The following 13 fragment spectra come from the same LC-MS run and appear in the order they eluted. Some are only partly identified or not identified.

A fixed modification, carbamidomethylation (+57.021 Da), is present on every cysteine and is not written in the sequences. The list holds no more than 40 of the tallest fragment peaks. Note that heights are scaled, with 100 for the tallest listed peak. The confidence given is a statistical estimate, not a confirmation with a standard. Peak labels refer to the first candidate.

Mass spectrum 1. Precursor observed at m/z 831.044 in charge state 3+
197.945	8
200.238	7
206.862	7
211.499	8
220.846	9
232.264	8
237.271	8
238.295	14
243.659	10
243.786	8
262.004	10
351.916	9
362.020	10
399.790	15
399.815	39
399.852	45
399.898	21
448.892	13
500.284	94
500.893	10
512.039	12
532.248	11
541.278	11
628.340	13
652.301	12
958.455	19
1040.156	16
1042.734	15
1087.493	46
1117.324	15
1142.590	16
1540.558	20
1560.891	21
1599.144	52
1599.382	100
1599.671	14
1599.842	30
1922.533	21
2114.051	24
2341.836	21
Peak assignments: [(500.284, "y4"), (628.340, "b5"), (652.301, "b11^2+"), (958.455, "y8"), (1087.493, "y9")]
Hits:
1) VKREDEDTSDQTETDQNPQQK (0.90)

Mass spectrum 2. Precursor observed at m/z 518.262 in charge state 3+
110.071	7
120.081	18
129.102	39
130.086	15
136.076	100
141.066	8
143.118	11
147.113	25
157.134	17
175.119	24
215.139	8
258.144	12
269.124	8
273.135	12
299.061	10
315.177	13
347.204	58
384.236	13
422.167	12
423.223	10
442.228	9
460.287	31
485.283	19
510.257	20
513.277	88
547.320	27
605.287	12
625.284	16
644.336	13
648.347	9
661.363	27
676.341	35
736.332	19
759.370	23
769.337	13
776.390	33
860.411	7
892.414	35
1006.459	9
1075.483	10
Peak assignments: [(136.076, "immonium Y"), (175.119, "y1"), (347.204, "y3"), (384.236, "b3"), (460.287, "y4"), (485.283, "a4"), (513.277, "b4"), (547.320, "y5"), (644.336, "y6-17"), (648.347, "a5"), (661.363, "y6"), (676.341, "b5"), (776.390, "y7"), (860.411, "y8-17"), (892.414, "b7"), (1006.459, "b8"), (1075.483, "b9-18")]
Hits:
1) RLNEYTDNSIATR (0.99)

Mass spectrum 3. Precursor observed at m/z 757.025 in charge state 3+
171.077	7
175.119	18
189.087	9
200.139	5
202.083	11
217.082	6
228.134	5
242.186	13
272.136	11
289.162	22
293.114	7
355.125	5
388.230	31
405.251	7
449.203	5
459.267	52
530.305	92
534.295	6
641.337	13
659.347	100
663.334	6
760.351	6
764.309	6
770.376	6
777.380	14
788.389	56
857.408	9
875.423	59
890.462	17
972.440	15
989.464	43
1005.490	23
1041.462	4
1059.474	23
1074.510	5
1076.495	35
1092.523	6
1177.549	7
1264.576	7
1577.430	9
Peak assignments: [(171.077, "internal ST-18"), (175.119, "y1"), (189.087, "internal ST"), (200.139, "internal NL-28"), (202.083, "internal SN"), (217.082, "internal SE"), (228.134, "internal NL"), (242.186, "b2"), (272.136, "y2-17"), (289.162, "y2"), (293.114, "internal YE"), (388.230, "y3"), (405.251, "b3"), (459.267, "y4"), (530.305, "y5"), (534.295, "b4"), (641.337, "y6-18"), (659.347, "y6"), (663.334, "b5"), (760.351, "b6-17"), (770.376, "y7-18"), (777.380, "b6"), (788.389, "y7"), (857.408, "y8-18"), (875.423, "y8"), (890.462, "b7"), (972.440, "y9-17"), (989.464, "y9"), (1005.490, "b8"), (1059.474, "y10-17"), (1074.510, "b9-18"), (1076.495, "y10"), (1092.523, "b9"), (1177.549, "y11"), (1264.576, "y12")]
Hits:
1) LKYEENLDSTSNSEEAAVNR (0.99)

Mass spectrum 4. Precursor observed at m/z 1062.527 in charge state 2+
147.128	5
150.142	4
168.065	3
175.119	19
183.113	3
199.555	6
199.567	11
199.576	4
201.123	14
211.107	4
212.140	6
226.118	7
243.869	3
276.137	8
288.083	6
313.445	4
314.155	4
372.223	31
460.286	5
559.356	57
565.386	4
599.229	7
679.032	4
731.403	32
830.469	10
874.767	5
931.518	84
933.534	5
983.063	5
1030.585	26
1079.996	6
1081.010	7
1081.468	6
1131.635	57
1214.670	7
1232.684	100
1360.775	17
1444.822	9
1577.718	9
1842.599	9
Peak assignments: [(175.119, "y1"), (201.123, "a2"), (211.107, "b2-18"), (276.137, "internal M(ox)K"), (288.083, "internal DGD"), (460.286, "y4"), (559.356, "y5"), (599.229, "b6-18"), (731.403, "y7"), (830.469, "y8"), (931.518, "y9"), (1030.585, "y10"), (1131.635, "y11"), (1214.670, "y12-18"), (1232.684, "y12"), (1360.775, "y13")]
Hits:
1) EVDGDTM(ox)KTTVTVGDVTAIR (0.99)

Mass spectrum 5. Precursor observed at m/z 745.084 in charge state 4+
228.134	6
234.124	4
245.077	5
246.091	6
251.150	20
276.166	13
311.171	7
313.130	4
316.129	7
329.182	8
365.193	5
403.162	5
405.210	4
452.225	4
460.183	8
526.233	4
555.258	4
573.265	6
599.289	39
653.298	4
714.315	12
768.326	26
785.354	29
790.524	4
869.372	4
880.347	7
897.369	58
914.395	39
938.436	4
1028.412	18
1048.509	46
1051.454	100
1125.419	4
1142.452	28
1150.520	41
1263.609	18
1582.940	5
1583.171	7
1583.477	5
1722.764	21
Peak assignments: [(228.134, "internal NL"), (245.077, "internal DE"), (246.091, "internal MN"), (251.150, "b2"), (276.166, "y2"), (316.129, "internal WE"), (365.193, "b3"), (403.162, "internal SWE"), (405.210, "y3"), (452.225, "b4"), (460.183, "internal GSWE"), (526.233, "y9^2+"), (599.289, "y5"), (653.298, "b6"), (714.315, "y6"), (768.326, "b7"), (785.354, "y7"), (869.372, "a8"), (880.347, "b8-17"), (897.369, "b8"), (914.395, "y8"), (1028.412, "b9"), (1051.454, "y9"), (1125.419, "b10-17"), (1142.452, "b10"), (1150.520, "y10"), (1263.609, "y11")]
Hits:
1) IHNSSNDEMNLGSWELVHEADGHETR (0.99)

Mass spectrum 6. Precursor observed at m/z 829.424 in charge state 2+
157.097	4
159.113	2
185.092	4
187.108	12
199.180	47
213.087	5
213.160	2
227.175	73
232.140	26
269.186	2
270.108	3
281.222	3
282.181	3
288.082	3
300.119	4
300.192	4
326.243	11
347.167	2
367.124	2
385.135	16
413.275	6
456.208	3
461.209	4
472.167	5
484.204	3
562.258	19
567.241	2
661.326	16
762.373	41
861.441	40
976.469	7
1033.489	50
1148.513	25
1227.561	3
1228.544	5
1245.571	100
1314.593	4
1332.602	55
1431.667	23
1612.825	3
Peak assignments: [(157.097, "internal SP-28"), (159.113, "internal VS-28"), (185.092, "internal SP"), (187.108, "internal VS"), (199.180, "a2"), (213.087, "internal PD"), (213.160, "internal LV"), (227.175, "b2"), (232.140, "y2"), (270.108, "internal PDG"), (282.181, "internal LVS-18"), (288.082, "internal DGD"), (300.119, "internal SPD"), (300.192, "internal LVS"), (326.243, "b3"), (347.167, "y3"), (385.135, "internal PDGD"), (413.275, "b4"), (461.209, "y4"), (484.204, "internal PDGDV"), (562.258, "y5"), (661.326, "y6"), (762.373, "y7"), (861.441, "y8"), (976.469, "y9"), (1033.489, "y10"), (1148.513, "y11"), (1227.561, "y12-18"), (1228.544, "y12-17"), (1245.571, "y12"), (1314.593, "y13-18"), (1332.602, "y13"), (1431.667, "y14")]
Hits:
1) LLVSPDGDVTVTNDGR (0.99)

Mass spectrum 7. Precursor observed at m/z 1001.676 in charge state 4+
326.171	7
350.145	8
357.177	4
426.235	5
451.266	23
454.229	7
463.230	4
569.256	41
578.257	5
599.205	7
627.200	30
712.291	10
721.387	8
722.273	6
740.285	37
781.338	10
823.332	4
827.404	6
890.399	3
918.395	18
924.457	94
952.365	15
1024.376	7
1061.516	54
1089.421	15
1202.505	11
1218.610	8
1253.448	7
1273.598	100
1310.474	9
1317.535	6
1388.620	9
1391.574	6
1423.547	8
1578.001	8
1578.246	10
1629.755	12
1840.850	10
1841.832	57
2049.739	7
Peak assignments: [(326.171, "internal IPD"), (350.145, "internal PDH"), (357.177, "internal DLQ"), (451.266, "y3"), (454.229, "internal PDLQ"), (463.230, "internal DHIP"), (569.256, "internal PDLQD"), (578.257, "internal PDHID"), (599.205, "a6"), (627.200, "b6"), (712.291, "a7"), (722.273, "b7-18"), (740.285, "b7"), (827.404, "y6"), (924.457, "y7"), (952.365, "b9"), (1061.516, "y8"), (1089.421, "b10"), (1202.505, "b11"), (1273.598, "y10"), (1317.535, "b12"), (1388.620, "y11"), (1629.755, "y13"), (1841.832, "y15"), (2049.739, "b19")]
Hits:
1) DSDGDHIPDHIDTDDDNDGIPDLQDPDHPNFDYLR (0.90)

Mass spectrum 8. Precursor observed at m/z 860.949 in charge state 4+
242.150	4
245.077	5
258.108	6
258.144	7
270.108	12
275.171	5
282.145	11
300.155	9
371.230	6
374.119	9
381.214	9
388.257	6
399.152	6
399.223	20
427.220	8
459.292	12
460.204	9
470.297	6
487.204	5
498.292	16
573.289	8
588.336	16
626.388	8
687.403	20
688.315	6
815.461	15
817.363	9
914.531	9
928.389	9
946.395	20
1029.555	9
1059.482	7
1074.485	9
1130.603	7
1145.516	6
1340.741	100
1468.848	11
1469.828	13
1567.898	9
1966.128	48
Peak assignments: [(242.150, "internal LQ"), (245.077, "internal DE"), (258.108, "internal QE"), (258.144, "y2-17"), (275.171, "y2"), (282.145, "internal EIG-18"), (300.155, "internal EIG"), (371.230, "y3-17"), (374.119, "internal DEE"), (388.257, "y3"), (399.223, "internal PTTV"), (427.220, "internal PLTD"), (459.292, "y4"), (460.204, "b4"), (487.204, "internal ELDE"), (498.292, "internal PTTVV"), (573.289, "b5"), (588.336, "y5"), (626.388, "internal PTTVVK"), (687.403, "y6"), (688.315, "b6"), (815.461, "y7"), (817.363, "b7"), (914.531, "y8"), (928.389, "b8-18"), (946.395, "b8"), (1029.555, "y9"), (1059.482, "b9"), (1130.603, "y10"), (1340.741, "y12"), (1468.848, "y13"), (1567.898, "y14"), (1966.128, "y18")]
Hits:
1) TTQELDEEIGETEPTTVVKPLTDVQVEALQK (0.90)

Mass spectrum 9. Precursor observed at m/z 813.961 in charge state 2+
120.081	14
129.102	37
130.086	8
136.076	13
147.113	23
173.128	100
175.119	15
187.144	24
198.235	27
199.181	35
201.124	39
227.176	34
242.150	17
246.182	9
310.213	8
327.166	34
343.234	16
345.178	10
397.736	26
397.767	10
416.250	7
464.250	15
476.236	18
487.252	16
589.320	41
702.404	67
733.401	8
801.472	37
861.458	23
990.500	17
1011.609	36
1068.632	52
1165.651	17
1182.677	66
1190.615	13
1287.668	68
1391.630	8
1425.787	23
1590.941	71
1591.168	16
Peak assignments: [(136.076, "immonium Y"), (175.119, "y1"), (199.181, "a2"), (227.176, "b2"), (733.401, "y6"), (861.458, "y7"), (990.500, "y8"), (1190.615, "y10"), (1287.668, "y11")]
Hits:
1) LIIPSIEQQLYGPR (0.95)
Looks chimeric with: TVSGVNGPLVILDDVK (2+, m/z 813.46): y1 147.113, b2 201.124, y2 246.182, b4 345.178, y4 476.236, y5 589.320, y6 702.404, y7 801.472, y9 1011.609, y10 1068.632, y11 1182.677, y14 1425.787

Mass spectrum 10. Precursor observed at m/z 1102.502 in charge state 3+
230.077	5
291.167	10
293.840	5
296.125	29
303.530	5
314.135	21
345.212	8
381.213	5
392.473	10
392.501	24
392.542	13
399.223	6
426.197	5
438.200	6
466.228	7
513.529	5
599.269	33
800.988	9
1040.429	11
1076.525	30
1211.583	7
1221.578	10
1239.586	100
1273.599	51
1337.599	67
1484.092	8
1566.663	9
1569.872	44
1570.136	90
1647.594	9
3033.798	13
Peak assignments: [(291.167, "y3"), (296.125, "internal PDT-18"), (314.135, "internal PDT"), (399.223, "internal PSLT"), (438.200, "y4"), (599.269, "internal PDTIGD"), (1040.429, "y9"), (1076.525, "b9"), (1211.583, "a10"), (1221.578, "b10-18"), (1239.586, "b10"), (1273.599, "y12-64"), (1337.599, "y12")]
Hits:
1) KSELFQDDLYPDTIGDMPSLTADEWM(ox)SGK (0.60)

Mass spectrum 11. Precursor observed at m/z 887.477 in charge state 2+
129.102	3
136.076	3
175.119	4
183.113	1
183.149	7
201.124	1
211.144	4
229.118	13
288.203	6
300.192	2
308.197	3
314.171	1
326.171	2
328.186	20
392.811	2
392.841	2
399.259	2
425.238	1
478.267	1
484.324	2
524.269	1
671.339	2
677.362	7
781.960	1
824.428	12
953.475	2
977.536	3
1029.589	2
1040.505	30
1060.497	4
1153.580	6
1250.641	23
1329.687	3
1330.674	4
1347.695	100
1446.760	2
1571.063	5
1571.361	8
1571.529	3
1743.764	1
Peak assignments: [(136.076, "immonium Y"), (175.119, "y1"), (183.149, "internal PI-28"), (201.124, "a2"), (211.144, "internal PI"), (229.118, "b2"), (288.203, "y2"), (300.192, "a3"), (308.197, "internal PPI"), (314.171, "internal DVV"), (328.186, "b3"), (524.269, "internal PPISE"), (671.339, "internal PPISEF"), (677.362, "y5"), (824.428, "y6"), (953.475, "y7"), (1040.505, "y8"), (1153.580, "y9"), (1250.641, "y10"), (1329.687, "y11-18"), (1330.674, "y11-17"), (1347.695, "y11"), (1446.760, "y12")]
Hits:
1) IDVVPPISEFPYELR (0.99)

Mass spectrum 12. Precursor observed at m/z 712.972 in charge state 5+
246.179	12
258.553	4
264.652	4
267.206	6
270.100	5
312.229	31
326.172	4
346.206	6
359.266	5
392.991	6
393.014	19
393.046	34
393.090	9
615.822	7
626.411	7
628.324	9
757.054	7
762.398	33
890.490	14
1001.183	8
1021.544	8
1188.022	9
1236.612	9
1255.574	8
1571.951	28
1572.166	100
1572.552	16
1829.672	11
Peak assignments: [(246.179, "y2"), (312.229, "b3"), (326.172, "internal PID"), (359.266, "y3"), (762.398, "y7"), (890.490, "y8"), (1021.544, "y9"), (1236.612, "y11")]
Hits:
1) VVLLPIDGSEHAERAFQWYLTNMKSSNDIVK (0.60)

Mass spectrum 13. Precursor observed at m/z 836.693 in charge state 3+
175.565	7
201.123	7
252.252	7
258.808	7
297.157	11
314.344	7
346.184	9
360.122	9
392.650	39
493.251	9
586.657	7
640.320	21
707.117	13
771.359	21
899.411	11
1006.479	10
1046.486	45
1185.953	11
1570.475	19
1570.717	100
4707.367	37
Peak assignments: [(346.184, "y4"), (360.122, "internal DPM(ox)"), (493.251, "y5"), (640.320, "y6"), (771.359, "y7"), (899.411, "y8"), (1046.486, "y9")]
Hits:
1) EGGVESGGMADPM(ox)DIFQMFFGGGR (0.45)
2) EGGVESGGM(ox)ADPMDIFQMFFGGGR (0.40)

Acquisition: Source organism: Schistosoma mansoni. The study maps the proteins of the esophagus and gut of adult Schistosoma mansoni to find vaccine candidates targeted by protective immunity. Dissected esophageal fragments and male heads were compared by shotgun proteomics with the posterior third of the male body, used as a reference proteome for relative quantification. Sample details: material: esophageal fragment; time: adult, 45 days after mouse infection. The proteins were cleaved with trypsin.